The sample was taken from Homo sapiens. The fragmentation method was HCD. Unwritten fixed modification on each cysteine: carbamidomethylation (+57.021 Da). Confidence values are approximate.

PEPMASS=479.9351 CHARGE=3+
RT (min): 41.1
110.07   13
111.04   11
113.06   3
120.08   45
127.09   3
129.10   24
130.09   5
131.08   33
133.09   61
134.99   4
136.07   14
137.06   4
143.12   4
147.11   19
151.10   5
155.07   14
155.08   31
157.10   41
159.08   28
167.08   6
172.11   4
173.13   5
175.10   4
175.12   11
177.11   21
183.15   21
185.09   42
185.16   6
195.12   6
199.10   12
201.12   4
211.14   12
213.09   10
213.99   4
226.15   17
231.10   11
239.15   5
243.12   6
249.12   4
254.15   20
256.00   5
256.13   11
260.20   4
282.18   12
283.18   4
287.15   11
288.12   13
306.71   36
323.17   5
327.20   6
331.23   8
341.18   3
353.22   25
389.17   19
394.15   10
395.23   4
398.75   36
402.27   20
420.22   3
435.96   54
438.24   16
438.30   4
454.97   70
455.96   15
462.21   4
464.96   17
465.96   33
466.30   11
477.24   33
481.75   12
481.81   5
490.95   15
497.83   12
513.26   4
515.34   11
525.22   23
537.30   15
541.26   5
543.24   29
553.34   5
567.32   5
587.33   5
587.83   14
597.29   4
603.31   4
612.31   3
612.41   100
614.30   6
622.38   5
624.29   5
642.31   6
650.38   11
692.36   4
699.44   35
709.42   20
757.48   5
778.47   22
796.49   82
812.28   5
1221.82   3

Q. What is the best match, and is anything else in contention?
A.
- SAETPGVPSPIAALK, 99%

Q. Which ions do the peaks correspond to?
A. 147.11 [y1]; 260.20 [y2]; 331.23 [y3]; 402.27 [y4]; 612.41 [y6]; 306.71 [y6(2+)]; 699.44 [y7]; 796.49 [y8]; 398.75 [y8(2+)]; 159.08 [b2]; 288.12 [b3]; 389.17 [b4]; 543.24 [b6]; 642.31 [b7]; 129.10 [y1-H2O]; 130.09 [y1-NH3]; 778.47 [y8-H2O]; 525.22 [b6-H2O]; 131.08 [a2]; 254.15 [PGV internal]; 256.13 [TPG internal]; 282.18 [PIA internal]; 341.18 [GVPS internal]; 353.22 [PIAA internal]; 395.23 [PSPI internal]; 466.30 [PIAAL internal]; 537.30 [PSPIAA internal]

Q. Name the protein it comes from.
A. Interferon regulatory factor 2-binding protein 1 (IRF2BP1, Q8IU81), residues 413 to 427.

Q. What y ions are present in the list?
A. y1, y2, y3, y4, y6, y7 and y8.

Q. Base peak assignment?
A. m/z 612.41 is labelled y6, which refers to the last 6 residues (PIAALK), charge 1+.

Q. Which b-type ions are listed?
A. b2, b3, b4, b6 and b7.